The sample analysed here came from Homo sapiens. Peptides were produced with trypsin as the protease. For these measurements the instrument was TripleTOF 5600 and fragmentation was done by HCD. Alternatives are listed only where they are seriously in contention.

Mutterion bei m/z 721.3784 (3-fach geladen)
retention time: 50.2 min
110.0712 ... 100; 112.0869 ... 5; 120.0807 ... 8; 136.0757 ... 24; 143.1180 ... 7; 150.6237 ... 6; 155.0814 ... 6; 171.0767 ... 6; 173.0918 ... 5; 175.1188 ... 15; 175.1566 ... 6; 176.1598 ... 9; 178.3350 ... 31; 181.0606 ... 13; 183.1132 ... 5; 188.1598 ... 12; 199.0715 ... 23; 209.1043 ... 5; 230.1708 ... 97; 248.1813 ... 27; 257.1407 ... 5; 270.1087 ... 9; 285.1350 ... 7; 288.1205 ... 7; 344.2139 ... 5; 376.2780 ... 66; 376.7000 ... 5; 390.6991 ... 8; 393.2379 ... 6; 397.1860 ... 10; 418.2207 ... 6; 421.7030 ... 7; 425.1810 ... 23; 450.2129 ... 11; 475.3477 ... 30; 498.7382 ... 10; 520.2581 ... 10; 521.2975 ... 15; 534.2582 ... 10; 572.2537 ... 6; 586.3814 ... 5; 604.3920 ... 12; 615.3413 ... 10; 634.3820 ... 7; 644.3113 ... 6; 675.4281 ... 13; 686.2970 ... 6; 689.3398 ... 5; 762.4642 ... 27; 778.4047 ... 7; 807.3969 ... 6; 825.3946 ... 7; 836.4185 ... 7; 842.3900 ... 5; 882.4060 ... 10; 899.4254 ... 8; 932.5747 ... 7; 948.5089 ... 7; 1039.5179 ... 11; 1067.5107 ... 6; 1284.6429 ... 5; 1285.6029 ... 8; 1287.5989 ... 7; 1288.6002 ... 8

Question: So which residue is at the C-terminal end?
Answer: The residue is lysine (K).

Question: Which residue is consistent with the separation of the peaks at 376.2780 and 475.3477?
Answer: Between the peaks lies a gap of 99.0697, matching valine (V), for which the residue mass is 99.0684.

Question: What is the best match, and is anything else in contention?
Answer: (ac)-SSAHFNRGPAYGLSAEVK(tmt) (confidence 99%)

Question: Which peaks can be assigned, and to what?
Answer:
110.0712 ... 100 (H immonium); 112.0869 ... 5 (R-NH3 immonium); 120.0807 ... 8 (F immonium); 136.0757 ... 24 (Y immonium); 143.1180 ... 7 (unassigned); 150.6237 ... 6 (unassigned); 155.0814 ... 6 (GP internal); 171.0767 ... 6 (unassigned); 173.0918 ... 5 (unassigned); 175.1188 ... 15 (unassigned); 175.1566 ... 6 (unassigned); 176.1598 ... 9 (unassigned); 178.3350 ... 31 (unassigned); 181.0606 ... 13 (unassigned); 183.1132 ... 5 (unassigned); 188.1598 ... 12 (unassigned); 199.0715 ... 23 (b2-H2O); 209.1043 ... 5 (AH internal); 230.1708 ... 97 (whole tag); 248.1813 ... 27 (unassigned); 257.1407 ... 5 (HF-CO internal); 270.1087 ... 9 (b3-H2O); 285.1350 ... 7 (HF internal); 288.1205 ... 7 (b3); 344.2139 ... 5 (unassigned); 376.2780 ... 66 (y1); 376.7000 ... 5 (unassigned); 390.6991 ... 8 (unassigned); 393.2379 ... 6 (unassigned); 397.1860 ... 10 (a4); 418.2207 ... 6 (FNR internal); 421.7030 ... 7 (b7++); 425.1810 ... 23 (b4); 450.2129 ... 11 (b8++); 475.3477 ... 30 (y2); 498.7382 ... 10 (b9++); 520.2581 ... 10 (unassigned); 521.2975 ... 15 (unassigned); 534.2582 ... 10 (b10++); 572.2537 ... 6 (b5); 586.3814 ... 5 (y3-H2O); 604.3920 ... 12 (y3); 615.3413 ... 10 (unassigned); 634.3820 ... 7 (unassigned); 644.3113 ... 6 (unassigned); 675.4281 ... 13 (y4); 686.2970 ... 6 (b6); 689.3398 ... 5 (unassigned); 762.4642 ... 27 (y5); 778.4047 ... 7 (unassigned); 807.3969 ... 6 (unassigned); 825.3946 ... 7 (unassigned); 836.4185 ... 7 (unassigned); 842.3900 ... 5 (b7); 882.4060 ... 10 (unassigned); 899.4254 ... 8 (b8); 932.5747 ... 7 (y7); 948.5089 ... 7 (unassigned); 1039.5179 ... 11 (a10); 1067.5107 ... 6 (b10); 1284.6429 ... 5 (unassigned); 1285.6029 ... 8 (unassigned); 1287.5989 ... 7 (b12); 1288.6002 ... 8 (b12 isotope)

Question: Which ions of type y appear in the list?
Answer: y1, y2, y3, y4, y5 and y7.

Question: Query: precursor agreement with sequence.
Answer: +0.7 ppm, based on a calculated m/z of 721.3779.

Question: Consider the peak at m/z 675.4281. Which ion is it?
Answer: The annotation at m/z 675.4281 is y4, which stands for the last 4 residues (AEVK), charge 1+.